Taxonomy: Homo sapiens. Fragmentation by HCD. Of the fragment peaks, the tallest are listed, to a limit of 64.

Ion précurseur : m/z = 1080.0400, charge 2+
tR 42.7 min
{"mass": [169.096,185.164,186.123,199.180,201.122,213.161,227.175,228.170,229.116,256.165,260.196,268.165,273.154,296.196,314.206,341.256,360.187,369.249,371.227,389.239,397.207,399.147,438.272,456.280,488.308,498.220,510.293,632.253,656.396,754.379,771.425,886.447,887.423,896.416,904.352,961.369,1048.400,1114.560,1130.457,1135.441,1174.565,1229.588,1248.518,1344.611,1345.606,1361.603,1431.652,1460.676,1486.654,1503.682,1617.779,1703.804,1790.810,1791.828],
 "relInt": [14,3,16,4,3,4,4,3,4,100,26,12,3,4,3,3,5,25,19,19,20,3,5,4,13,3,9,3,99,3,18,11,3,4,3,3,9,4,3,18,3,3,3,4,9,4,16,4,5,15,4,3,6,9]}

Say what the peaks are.
256.165 is b2 | 656.396 is y6 | 260.196 is y2 | 369.249 is b3 | 397.207 is internal PAVE | 371.227 is y3-H2O | 389.239 is y3 | 771.425 is y7 | 1431.652 is y13 | 186.123 is internal GK | 1503.682 is b14 | 169.096 is internal PA | 488.308 is y4 | 268.165 is internal PAV | 886.447 is y8 | 510.293 is internal PAVEL | 360.187 is internal SSGK | 1486.654 is b14-NH3 | 438.272 is b4-H2O | 1344.611 is y12 | 229.116 is internal EV | 199.180 is internal LI-CO | 1114.560 is y10 | 456.280 is b4 | 227.175 is internal LI | 296.196 is internal LIS-H2O | 1229.588 is y11 | 1703.804 is y16 | 1174.565 is b11 | 201.122 is internal IS | 341.256 is a3 | 273.154 is internal SGK | 314.206 is internal LIS | 228.170 is a2

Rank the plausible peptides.
(carb)-VLISSGKSDDEVDDPAVELK [0.99]